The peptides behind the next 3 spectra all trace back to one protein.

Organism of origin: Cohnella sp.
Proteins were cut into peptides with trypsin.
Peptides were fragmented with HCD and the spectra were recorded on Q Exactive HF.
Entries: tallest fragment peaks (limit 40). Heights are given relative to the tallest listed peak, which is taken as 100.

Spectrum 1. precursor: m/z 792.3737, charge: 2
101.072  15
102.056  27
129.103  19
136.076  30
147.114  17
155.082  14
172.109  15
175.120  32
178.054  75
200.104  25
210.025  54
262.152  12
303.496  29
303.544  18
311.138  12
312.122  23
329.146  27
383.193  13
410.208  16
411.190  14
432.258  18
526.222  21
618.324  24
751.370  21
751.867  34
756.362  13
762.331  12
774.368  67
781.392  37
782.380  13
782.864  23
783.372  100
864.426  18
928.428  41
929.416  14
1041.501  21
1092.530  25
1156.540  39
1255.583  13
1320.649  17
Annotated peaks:
a1	101.072
imm. E	102.056
imm. Y	136.076
a2	172.109
y1	175.120
b2	200.104
y2	262.152
b3-18	311.138
b3-17	312.122
b3	329.146
b4-18	410.208
b4-17	411.190
y4	432.258
b5-17	526.222
y6	618.324
y7	781.392
prec-18(2+)	783.372
y8-64	864.426
y8	928.428
y9	1041.501
y10-64	1092.530
y10	1156.540
y11	1255.583
y12-64	1320.649
Likeliest peptide: QAEVDIM[Oxidation]YGEGISR, probability 0.99

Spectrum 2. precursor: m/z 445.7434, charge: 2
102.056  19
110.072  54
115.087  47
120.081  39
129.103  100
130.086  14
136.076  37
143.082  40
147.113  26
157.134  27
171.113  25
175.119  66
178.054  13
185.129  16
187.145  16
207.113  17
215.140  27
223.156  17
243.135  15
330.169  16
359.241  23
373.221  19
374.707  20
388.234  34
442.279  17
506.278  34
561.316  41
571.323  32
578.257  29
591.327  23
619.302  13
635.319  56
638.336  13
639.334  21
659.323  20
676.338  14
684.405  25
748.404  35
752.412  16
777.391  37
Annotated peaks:
imm. E	102.056
a2	115.087
b2	143.082
y1	175.119
y3	359.241
y6(2+)	374.707
y4-64	442.279
y4	506.278
y5-64	571.323
y5	635.319
y6-64	684.405
y6	748.404
Likeliest peptide: AALEM[Oxidation]ALR, probability 0.99

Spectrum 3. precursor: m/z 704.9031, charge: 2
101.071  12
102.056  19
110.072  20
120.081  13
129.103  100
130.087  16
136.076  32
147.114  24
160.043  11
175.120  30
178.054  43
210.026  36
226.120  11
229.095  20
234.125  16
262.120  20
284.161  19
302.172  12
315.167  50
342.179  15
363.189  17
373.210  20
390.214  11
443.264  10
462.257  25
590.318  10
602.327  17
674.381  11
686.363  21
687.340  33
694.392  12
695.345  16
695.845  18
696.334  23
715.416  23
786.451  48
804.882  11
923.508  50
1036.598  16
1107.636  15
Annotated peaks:
imm. Q	101.071
imm. E	102.056
imm. H	110.072
y1	175.120
b3-18	284.161
b3	302.172
b4	373.210
y8(2+)	462.257
y5	602.327
b7	694.392
y6	715.416
y7	786.451
y8	923.508
y9	1036.598
y10	1107.636
Likeliest peptide: TTVALHAIAEVQR, probability 0.99

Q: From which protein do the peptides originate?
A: Protein RecA (recA, A0ABT6TJW0, Cohnella hashimotonis).

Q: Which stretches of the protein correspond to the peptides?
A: AALEMALR (6-13), TTVALHAIAEVQR (71-83), QAEVDIMYGEGISR (255-268).

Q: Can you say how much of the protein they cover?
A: 35/352 residues (10%).